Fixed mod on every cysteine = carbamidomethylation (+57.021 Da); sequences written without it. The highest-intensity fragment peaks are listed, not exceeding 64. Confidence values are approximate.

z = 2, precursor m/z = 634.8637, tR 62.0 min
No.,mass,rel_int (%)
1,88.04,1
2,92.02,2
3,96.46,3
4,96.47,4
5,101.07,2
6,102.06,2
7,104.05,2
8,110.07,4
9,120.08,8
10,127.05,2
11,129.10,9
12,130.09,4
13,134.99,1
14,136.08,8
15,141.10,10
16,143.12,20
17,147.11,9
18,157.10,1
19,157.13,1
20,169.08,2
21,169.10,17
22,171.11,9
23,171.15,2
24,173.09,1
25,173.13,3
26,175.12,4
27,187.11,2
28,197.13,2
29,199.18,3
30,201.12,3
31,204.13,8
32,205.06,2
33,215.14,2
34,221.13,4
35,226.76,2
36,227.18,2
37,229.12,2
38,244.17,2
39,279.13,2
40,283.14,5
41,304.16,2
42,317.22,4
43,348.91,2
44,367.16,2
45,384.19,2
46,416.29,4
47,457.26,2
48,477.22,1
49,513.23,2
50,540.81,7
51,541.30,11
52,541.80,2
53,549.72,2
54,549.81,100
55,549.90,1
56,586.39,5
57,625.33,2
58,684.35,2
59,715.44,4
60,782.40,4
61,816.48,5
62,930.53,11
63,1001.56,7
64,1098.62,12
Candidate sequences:
* AVPANTEGIVLGK (99%)
Modifications: none | Molecular formula: C56H97N15O18 | Calculated mass: 1267.7136 Da | Precursor mass error: -0.6 ppm | Bonds covered: 10 of 12 | Source protein: Medium-chain specific acyl-CoA dehydrogenase, mitochondrial (WBGene00095428, A0A454XRX1) | Protein positions: 205-217 | Organism: Pristionchus pacificus | Order not shown by the fragments: A1-V2, G8-I9
Fragment annotation:
imm. E: 102.06
y1-18: 129.10
y1-17: 130.09
PA-28 internal: 141.10
a2: 143.12
y1: 147.11
PA internal: 169.10
b2: 171.11
y2-17: 187.11
VP internal: 197.13
y2: 204.13
PAN internal: 283.14
y3: 317.22
PANT internal: 384.19
y4: 416.29
y9-17^2: 457.26
PANTE internal: 513.23
y11-18^2: 540.81
y11-17^2: 541.30
y11^2: 549.81
y6: 586.39
y7: 715.44
y8: 816.48
y9: 930.53
y10: 1001.56
y11: 1098.62

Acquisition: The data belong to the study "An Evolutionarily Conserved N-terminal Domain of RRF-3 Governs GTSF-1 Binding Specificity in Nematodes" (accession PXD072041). Organisms in this study: Caenorhabditis briggsae and Pristionchus pacificus. Experimental condition: material: whole animals (gravid adults); genotype: wild type; treatment: IgG control (rabbit IgG); time: adult; extract: immunoprecipitation. Protease for the digest: trypsin. Instrument = Q Exactive Plus; fragmentation = HCD.